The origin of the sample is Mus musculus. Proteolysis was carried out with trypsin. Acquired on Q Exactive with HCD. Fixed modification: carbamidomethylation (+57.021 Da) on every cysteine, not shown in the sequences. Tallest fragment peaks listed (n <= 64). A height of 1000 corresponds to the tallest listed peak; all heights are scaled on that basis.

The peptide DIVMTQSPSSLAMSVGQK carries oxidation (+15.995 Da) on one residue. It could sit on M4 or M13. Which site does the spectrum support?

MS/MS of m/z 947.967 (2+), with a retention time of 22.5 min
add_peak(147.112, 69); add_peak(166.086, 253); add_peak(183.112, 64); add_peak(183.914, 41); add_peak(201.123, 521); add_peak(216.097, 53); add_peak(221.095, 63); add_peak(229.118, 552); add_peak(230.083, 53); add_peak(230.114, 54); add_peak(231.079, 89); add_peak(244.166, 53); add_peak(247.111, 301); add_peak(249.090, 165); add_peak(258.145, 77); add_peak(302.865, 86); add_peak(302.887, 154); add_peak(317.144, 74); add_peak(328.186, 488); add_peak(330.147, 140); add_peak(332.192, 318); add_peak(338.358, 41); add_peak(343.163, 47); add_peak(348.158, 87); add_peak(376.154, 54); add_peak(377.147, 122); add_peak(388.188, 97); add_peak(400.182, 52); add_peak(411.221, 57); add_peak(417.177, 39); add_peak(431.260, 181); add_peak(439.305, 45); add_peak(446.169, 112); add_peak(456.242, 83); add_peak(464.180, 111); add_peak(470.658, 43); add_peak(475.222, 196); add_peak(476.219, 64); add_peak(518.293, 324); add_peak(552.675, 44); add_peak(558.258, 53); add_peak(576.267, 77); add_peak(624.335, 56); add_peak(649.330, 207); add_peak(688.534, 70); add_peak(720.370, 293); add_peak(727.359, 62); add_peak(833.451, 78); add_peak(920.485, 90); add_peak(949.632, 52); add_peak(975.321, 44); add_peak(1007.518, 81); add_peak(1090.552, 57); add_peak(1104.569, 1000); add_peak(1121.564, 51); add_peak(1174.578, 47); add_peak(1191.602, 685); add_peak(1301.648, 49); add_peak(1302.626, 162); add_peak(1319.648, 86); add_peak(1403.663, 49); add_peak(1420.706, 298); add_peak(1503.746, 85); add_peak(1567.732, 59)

Site = M4; peptide = DIVM[Oxidation]TQSPSSLAMSVGQK. Placement on M4 fits y11 at 1104.569, y12 at 1191.602 and y14 at 1420.706; placement on M13 does not.

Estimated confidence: 0.99
Marked peaks: {"147.112": "y1", "201.123": "a2", "216.097": "internal QS", "221.095": "internal M[Oxidation]T-CO", "229.118": "b2", "230.114": "internal TQ", "231.079": "internal M[Oxidation]T-H2O", "247.111": "internal VM[Oxidation]", "249.090": "internal M[Oxidation]T", "258.145": "y2-NH3", "317.144": "internal TQS", "328.186": "b3", "330.147": "internal VM[Oxidation]T-H2O", "332.192": "y3", "348.158": "internal VM[Oxidation]T", "377.147": "internal M[Oxidation]TQ", "400.182": "internal QSPS", "411.221": "b4-CH4SO", "431.260": "y4", "456.242": "internal PSSLA", "464.180": "internal M[Oxidation]TQS", "475.222": "b4", "476.219": "internal VM[Oxidation]TQ", "518.293": "y5", "558.258": "b5-H2O", "576.267": "b5", "649.330": "y6", "720.370": "y7", "727.359": "b7-CH4SO", "833.451": "y8", "920.485": "y9", "1007.518": "y10", "1104.569": "y11", "1174.578": "y12-NH3", "1191.602": "y12", "1301.648": "y13-H2O", "1302.626": "y13-NH3", "1319.648": "y13", "1420.706": "y14", "1503.746": "y15-CH4SO", "1567.732": "y15"}